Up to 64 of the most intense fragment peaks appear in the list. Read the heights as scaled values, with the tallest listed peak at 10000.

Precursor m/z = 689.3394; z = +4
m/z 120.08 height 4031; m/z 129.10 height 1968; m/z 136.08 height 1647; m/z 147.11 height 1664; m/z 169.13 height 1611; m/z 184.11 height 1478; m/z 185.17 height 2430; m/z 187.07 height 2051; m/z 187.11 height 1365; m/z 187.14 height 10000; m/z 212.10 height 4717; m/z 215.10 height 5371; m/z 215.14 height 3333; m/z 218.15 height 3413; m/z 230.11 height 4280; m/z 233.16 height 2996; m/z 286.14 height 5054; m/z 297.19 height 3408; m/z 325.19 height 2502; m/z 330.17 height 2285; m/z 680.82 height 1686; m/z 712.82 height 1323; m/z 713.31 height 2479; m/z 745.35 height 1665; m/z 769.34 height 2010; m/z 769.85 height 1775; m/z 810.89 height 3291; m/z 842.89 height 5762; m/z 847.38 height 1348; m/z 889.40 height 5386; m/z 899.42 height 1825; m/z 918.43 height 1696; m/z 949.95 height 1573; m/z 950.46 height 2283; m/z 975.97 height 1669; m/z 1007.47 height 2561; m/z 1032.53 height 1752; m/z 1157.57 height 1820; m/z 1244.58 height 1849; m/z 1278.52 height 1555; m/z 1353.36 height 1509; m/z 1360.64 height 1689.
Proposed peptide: GATIVDALDTLFIM[+15.9949]EMKHEFEEAK - 0.55; or GATIVDALDTLFIMEM[+15.9949]KHEFEEAK - 0.35
Protein: Mannosyl-oligosaccharide 1,2-alpha-mannosidase IA (MAN1A1, P33908); Location: 238-261
Fragment annotation (first sequence): 120.08 is F immonium; 129.10 is y_1-H2O; 147.11 is y_1; 212.10 is b_3-H2O; 218.15 is y_2; 230.11 is b_3; 286.14 is int VDA; 325.19 is b_4-H2O; 330.17 is y_3-NH3; 680.82 is y_11-CH4SO²⁺; 712.82 is y_11²⁺; 769.34 is y_12²⁺; 810.89 is y_13-CH4SO²⁺; 842.89 is y_13²⁺; 889.40 is y_7; 899.42 is y_14²⁺; 949.95 is y_15²⁺; 1007.47 is y_16²⁺

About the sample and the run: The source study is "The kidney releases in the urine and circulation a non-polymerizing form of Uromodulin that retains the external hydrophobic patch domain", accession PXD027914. The sample was taken from Homo sapiens. Enzyme: trypsin. Precursors were fragmented using HCD.